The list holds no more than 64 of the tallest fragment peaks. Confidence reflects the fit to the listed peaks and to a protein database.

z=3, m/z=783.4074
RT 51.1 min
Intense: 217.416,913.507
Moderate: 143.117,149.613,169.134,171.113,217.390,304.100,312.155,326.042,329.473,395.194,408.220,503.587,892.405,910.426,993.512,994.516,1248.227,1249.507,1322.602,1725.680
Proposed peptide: TPGPPASQSSPVDTLPATQLQQK
Assignment confidence: tentative, 60%
Observed mass: 2347.200 Da
Assigned peaks:
  171.11 a2
  312.16 internal-PVD
  892.41 b10-H2O
  910.43 b10
  913.51 y8
  1322.60 b14

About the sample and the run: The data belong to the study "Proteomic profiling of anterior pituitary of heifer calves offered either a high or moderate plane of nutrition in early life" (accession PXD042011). Sample source (organism): Bos taurus. Experimental condition: material: anterior pituitary; time: 21 weeks of age. Protease for the digest: trypsin. Spectra were acquired by HCD fragmentation; the instrument was Q Exactive HF.